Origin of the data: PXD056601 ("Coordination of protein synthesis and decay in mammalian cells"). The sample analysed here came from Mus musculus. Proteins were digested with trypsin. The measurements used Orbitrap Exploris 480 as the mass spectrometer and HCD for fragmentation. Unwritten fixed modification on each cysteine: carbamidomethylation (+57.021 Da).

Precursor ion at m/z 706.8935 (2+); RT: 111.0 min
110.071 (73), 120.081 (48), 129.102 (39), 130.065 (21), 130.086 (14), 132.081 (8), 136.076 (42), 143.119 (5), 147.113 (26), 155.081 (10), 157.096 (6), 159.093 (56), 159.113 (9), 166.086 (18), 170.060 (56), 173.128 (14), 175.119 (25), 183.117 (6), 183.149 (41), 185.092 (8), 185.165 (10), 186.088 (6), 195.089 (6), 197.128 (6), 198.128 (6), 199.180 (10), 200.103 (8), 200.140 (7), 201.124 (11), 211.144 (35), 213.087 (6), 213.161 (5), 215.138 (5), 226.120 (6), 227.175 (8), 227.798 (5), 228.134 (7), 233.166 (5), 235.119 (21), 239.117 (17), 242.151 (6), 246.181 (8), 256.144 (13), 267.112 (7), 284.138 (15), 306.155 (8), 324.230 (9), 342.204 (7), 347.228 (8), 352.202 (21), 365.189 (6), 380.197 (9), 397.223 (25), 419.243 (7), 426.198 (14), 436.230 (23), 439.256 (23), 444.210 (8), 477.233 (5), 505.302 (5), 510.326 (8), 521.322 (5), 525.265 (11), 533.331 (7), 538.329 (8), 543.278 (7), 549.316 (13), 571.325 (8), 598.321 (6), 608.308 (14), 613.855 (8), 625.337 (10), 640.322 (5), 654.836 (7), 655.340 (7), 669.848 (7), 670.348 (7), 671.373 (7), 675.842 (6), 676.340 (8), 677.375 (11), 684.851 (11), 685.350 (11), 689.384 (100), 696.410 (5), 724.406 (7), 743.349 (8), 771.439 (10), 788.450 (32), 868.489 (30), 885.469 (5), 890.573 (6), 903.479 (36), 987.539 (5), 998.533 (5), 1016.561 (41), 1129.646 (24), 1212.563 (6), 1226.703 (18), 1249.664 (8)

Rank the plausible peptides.
WPLLDVPSSATVK - high, 99%

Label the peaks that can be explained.
689.384 → y7
159.093 → Imm-W
1016.561 → y10
129.102 → y1-H2O
903.479 → y9
788.450 → y8
147.113 → y1
397.223 → b3
1129.646 → y11
439.256 → internal PLLD
1226.703 → y12
284.138 → b2
130.086 → y1-NH3
256.144 → a2
625.337 → b5
324.230 → internal PLL
444.210 → internal PSSAT
347.228 → y3
246.181 → y2
613.855 → y12(2+)
671.373 → y7-H2O
342.204 → internal LLD
543.278 → internal PSSATV
724.406 → b6
505.302 → y5
696.410 → a6
885.469 → y9-H2O

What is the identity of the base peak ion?
The peak at m/z 689.384 is y7: the last 7 residues (PSSATVK), charge 1+.